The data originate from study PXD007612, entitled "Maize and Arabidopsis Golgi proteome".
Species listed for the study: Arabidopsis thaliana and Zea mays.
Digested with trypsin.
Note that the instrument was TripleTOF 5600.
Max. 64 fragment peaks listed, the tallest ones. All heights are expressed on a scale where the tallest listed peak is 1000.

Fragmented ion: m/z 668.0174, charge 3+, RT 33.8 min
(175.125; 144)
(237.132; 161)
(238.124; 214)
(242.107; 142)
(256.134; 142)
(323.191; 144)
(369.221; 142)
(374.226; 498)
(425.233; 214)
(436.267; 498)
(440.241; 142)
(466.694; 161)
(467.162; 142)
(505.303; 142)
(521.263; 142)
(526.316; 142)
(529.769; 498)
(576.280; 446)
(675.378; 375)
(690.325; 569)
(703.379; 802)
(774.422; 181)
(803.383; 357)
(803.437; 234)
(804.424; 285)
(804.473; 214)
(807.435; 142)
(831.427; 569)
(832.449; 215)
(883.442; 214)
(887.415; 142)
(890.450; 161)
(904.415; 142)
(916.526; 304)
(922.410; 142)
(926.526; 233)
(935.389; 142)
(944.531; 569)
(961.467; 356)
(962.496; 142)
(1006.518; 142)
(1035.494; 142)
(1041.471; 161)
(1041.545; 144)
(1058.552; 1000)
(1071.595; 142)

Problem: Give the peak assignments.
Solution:
y(1) 175.125
internal-PGT-18 238.124
internal-PGT 256.134
internal-LPGT 369.221
y(3) 374.226
b(5) 436.267
y(10)-17^2 521.263
y(10)^2 529.769
y(5) 576.280
y(6) 690.325
b(9) 774.422
y(7) 803.383
b(10) 831.427
y(17)^2 832.449
y(8)-17 887.415
y(8) 904.415
a(11) 916.526
b(11)-18 926.526
b(11) 944.531
y(9) 961.467
y(10)-17 1041.471
b(12) 1041.545
y(10) 1058.552

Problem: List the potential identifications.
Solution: IGAPPPPSGGLPGTLNSDQAR (confidence 99%)

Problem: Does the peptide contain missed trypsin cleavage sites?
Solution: No missed cleavages.

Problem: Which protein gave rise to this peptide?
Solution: Oxygen-evolving enhancer protein 3-1, chloroplastic (PSBQ1, Q41048, Zea mays), residues 76 to 96; number of other genes with the same peptide: 4.

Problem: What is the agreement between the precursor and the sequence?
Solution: Expected m/z 668.0166; deviation +1.2 ppm.